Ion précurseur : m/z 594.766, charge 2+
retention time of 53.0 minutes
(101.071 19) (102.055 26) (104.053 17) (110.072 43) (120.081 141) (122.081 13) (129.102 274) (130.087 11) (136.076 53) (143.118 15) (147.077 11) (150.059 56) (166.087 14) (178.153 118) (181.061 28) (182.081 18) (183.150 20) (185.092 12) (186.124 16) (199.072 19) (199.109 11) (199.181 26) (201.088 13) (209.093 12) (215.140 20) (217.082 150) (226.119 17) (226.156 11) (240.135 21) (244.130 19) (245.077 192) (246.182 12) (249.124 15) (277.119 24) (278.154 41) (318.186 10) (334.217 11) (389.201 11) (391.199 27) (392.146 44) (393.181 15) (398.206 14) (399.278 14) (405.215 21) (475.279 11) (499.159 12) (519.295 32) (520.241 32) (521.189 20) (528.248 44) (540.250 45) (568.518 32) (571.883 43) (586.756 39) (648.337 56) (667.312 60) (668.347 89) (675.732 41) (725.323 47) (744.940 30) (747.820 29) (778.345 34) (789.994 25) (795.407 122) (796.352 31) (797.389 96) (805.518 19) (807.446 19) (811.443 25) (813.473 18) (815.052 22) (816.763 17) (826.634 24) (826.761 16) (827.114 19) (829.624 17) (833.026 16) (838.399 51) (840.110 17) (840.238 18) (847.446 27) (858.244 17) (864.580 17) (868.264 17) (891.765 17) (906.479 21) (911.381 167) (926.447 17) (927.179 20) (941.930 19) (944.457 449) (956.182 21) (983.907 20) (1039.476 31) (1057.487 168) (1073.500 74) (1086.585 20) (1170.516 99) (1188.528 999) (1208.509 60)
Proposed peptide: DEFEKFDKM [0.99]
Mods: none
Chemical formula: C53H77N11O18S
Calculated mass: 1187.5169 Da
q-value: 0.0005
Taxon: Homo sapiens
Neutral mass: 1187.517 Da
Residues whose order the peaks leave open: none
Fragment matches:
150.059 → y1
278.154 → y2
393.181 → y3
540.250 → y4
668.347 → y5
797.389 → y6
944.457 → y7
1073.500 → y8
245.077 → b2
392.146 → b3
521.189 → b4
796.352 → b6
911.381 → b7
1039.476 → b8
520.241 → b8++
926.447 → y7-H2O
528.248 → y8-H2O++
778.345 → b6-H2O
217.082 → a2
1188.528 → precursor
391.199 → internal KFD
405.215 → internal FEK
519.295 → internal KFDK
102.055 → Imm-E
104.053 → Imm-M
120.081 → Imm-F

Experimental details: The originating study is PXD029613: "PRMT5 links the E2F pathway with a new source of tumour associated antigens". Sample from Homo sapiens. HLA class I complexes immunoprecipitated with W6/32 antibody, eluted with acetic acid, peptides separated on ProSwift RP-1S into two pooled fractions (even/odd), label-free, Orbitrap Fusion Lumos. Sample conditions: strain: HCT116; material: colon cancer cells. No protease was added before measurement. Acquisition instrument: Orbitrap Fusion Lumos.